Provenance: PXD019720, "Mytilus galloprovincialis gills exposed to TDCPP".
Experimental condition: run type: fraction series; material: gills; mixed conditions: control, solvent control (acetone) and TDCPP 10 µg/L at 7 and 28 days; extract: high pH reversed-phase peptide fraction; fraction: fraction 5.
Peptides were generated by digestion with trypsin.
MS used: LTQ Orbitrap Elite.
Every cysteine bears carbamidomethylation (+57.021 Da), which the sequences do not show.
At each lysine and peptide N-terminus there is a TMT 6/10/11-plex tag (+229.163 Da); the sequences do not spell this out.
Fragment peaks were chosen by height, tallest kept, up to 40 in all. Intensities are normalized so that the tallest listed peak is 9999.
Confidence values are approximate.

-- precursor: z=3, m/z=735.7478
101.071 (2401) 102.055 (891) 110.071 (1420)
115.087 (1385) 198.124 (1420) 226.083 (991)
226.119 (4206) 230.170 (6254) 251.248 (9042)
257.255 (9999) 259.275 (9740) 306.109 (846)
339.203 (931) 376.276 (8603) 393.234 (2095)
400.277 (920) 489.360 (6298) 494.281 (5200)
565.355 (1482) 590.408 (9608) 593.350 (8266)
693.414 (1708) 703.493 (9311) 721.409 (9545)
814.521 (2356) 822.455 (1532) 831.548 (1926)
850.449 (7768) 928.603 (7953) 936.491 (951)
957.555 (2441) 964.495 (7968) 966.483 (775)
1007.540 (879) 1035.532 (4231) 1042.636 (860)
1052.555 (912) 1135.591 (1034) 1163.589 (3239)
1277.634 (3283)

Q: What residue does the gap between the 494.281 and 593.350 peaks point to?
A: For a gap of 99.069, the match is valine (V), with residue mass 99.068.

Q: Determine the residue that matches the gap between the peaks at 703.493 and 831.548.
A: The step is 128.055; glutamine (Q) has residue mass 128.059 and matches it.

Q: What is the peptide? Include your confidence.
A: YTVQENAQNPQLTIK - almost certain, 99%

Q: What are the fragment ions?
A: y(3) (590.408) | b(4) (721.409) | y(4) (703.493) | y(1) (376.276) | b(3) (593.350) | b(6) (964.495) | y(6) (928.603) | b(5) (850.449) | y(2) (489.360) | intact tag (230.170) | b(2) (494.281) | b(7) (1035.532) | int. PQ (226.119) | b(9) (1277.634) | b(8) (1163.589) | imm(Q) (101.071) | y(5)-NH3 (814.521) | b(1) (393.234) | y(5) (831.548) | a(4) (693.414) | a(5) (822.455) | a(3) (565.355) | int. PQ-CO (198.124) | a(8) (1135.591) | int. PQL (339.203) | imm(E) (102.055) | a(7) (1007.540)

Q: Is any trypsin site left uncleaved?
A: Missed sites: 0.

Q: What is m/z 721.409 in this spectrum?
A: m/z 721.409 is b(4): the first 4 residues (YTVQ), charge 1+.

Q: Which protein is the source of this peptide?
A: Hemicentin (MGAL_10B052986, A0A8B6GHQ6), residues 910 to 924.